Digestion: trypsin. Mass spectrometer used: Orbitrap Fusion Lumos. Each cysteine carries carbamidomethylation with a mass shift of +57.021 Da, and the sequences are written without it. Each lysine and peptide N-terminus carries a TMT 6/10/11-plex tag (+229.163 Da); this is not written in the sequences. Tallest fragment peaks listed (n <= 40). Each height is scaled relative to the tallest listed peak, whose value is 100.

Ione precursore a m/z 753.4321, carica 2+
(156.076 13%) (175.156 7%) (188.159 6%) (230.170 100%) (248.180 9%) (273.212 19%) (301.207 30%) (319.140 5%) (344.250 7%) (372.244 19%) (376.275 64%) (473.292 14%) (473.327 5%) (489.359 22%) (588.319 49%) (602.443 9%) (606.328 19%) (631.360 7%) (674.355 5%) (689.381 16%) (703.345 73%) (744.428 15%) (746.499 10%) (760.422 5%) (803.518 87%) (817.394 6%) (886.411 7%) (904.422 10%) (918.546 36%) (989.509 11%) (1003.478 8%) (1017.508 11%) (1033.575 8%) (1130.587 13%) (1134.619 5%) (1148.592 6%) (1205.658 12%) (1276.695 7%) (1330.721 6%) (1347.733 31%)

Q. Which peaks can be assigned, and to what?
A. 376.275 = y1, 489.359 = y2, 602.443 = y3, 746.499 = y5, 803.518 = y6, 918.546 = y7, 1033.575 = y8, 1134.619 = y9, 1205.658 = y10, 301.207 = b1, 372.244 = b2, 473.292 = b3, 588.319 = b4, 703.345 = b5, 817.394 = b7, 904.422 = b8, 1017.508 = b9, 1130.587 = b10, 886.411 = b8-H2O, 273.212 = a1, 344.250 = a2, 989.509 = a9, 744.428 = prec-H2O 2+, 230.170 = whole tag

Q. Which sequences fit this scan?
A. AATDN[Deamidated]GGSLIK (prob. 99%)

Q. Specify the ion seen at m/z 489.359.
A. The peak at m/z 489.359 is y2: the last 2 residues (IK), charge 1+.